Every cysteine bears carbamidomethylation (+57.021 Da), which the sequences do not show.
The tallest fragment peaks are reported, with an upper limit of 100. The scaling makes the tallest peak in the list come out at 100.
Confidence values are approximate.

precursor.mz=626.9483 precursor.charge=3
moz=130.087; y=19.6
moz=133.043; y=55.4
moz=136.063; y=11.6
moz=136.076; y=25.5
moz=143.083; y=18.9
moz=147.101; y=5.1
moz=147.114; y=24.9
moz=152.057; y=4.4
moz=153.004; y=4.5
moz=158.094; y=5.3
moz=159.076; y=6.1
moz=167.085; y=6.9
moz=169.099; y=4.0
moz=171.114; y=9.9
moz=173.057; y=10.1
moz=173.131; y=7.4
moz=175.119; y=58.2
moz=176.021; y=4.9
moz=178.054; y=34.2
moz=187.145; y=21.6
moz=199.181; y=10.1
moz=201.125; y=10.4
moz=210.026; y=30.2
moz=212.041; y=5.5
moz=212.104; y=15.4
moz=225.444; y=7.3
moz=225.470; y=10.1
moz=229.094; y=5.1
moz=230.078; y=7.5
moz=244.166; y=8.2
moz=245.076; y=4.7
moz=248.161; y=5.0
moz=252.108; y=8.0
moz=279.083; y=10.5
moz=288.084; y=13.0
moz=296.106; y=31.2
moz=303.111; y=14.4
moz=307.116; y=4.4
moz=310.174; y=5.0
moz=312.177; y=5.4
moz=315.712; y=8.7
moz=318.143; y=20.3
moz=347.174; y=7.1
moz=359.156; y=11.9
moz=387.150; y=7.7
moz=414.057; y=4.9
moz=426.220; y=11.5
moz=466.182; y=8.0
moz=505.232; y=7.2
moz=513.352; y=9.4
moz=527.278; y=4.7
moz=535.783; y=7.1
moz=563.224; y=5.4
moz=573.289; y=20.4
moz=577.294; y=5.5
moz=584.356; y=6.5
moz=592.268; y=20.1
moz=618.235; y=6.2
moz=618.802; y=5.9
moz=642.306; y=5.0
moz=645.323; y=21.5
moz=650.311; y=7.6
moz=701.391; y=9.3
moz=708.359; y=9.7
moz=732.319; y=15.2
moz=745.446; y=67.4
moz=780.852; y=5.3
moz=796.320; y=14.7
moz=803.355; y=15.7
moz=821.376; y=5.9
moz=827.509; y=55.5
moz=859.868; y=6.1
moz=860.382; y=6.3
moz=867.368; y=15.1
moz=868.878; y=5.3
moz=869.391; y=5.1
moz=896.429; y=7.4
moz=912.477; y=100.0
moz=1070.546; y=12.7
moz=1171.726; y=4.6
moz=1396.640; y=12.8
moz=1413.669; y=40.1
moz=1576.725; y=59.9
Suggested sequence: AACYNNDGTPNKFNHR
Match probability: 0.99
Mods: only the fixed ones
Monoisotopic mass: 1877.8227 Da
Intensity explained: 40%
Bond coverage: 11 of 15
Neutral mass: 1877.823 Da
Specificity: one end was not made by the enzyme
Order not fixed by the main ion series: N6-D7, G8-T9, P10-N11
Assignments: C(cam) immonium 133.043, Y immonium 136.076, b2 143.083, y1-NH3 158.094, y1 175.119, b3 303.111, y2 312.177, y3 426.220, b4 466.182, y9++ 535.783, y4 573.289, y11++ 650.311, y5 701.391, y14-H2O++ 859.868, y14-NH3++ 860.382, y14++ 868.878, y7 912.477, y9 1070.546, y12-NH3 1396.640, y12 1413.669, y13 1576.725

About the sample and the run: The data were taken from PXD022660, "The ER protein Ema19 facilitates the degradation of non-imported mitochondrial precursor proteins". Species in the dataset: Chlamydomonas reinhardtii and Saccharomyces cerevisiae. Sample conditions: material: cell lysate; medium: full medium with 2% glucose; extract: GFP-Trap co-immunoprecipitation, on-bead tryptic digest. Protein digestion was performed with trypsin. Analysis was carried out on Q Exactive HF. Where isotope peaks gave a fragment's charge, it was converted to its singly charged m/z.